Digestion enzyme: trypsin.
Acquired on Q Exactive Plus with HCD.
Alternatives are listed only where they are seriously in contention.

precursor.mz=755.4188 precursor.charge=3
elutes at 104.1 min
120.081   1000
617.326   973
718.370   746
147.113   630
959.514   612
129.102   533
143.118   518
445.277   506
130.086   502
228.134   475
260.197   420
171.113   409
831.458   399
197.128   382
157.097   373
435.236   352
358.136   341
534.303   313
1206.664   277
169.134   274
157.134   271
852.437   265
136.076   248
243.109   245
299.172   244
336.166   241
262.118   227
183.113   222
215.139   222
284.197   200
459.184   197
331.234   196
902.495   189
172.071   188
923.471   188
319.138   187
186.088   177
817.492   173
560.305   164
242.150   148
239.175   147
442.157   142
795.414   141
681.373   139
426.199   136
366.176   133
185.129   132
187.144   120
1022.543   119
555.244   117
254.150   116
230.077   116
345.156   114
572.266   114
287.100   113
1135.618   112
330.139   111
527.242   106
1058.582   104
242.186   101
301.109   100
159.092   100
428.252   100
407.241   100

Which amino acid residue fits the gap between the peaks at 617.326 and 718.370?
The residue matching the gap of 101.044 is threonine (T), residue mass 101.048.

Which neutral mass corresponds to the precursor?
2263.235 Da, from (m/z − 1.00728) × 3.

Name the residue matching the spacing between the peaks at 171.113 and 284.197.
Between the peaks lies a gap of 113.084, matching leucine or isoleucine (L/I), for which the residue mass is 113.084.

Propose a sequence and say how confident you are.
- GLIPTHVVFNGAVGAITGDNALK (prob. 0.99)

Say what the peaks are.
immonium F: 120.081
y1-18: 129.102
y1-17: 130.086
a2: 143.118
y1: 147.113
VG internal: 157.097
AI-28 internal: 157.134
b2: 171.113
NG internal: 172.071
AI internal: 185.129
NA internal: 186.088
IT-28 internal: 187.144
IT-18 internal: 197.128
IT internal: 215.139
GAV internal: 228.134
DN internal: 230.077
GAI internal: 242.150
y2-18: 242.186
NGA internal: 243.109
y2: 260.197
FN internal: 262.118
b3: 284.197
GDN internal: 287.100
NAL internal: 299.172
FNG internal: 319.138
y3: 331.234
PTH internal: 336.166
GDNA internal: 358.136
y4-17: 428.252
PTHV internal: 435.236
y4: 445.277
PTHVV internal: 534.303
y5: 560.305
y6: 617.326
PTHVVF internal: 681.373
y7: 718.370
b8: 817.492
y8: 831.458
y9: 902.495
y10: 959.514
y11: 1058.582
b11: 1135.618
b12: 1206.664

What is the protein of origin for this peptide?
Copper-containing nitrite reductase (SAMN05421510_10377, A0A1H9F0A7, Nitrosomonas ureae), residues 230 to 252 (other genes whose proteins hold it: 3).

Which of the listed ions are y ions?
y1, y2, y3, y4, y5, y6, y7, y8, y9, y10 and y11.

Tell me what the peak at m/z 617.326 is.
Ion y6 is the peak at m/z 617.326: the last 6 residues (GDNALK), charge 1+.

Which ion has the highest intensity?
The annotation at m/z 120.081 is immonium F, which stands for the immonium ion of phenylalanine.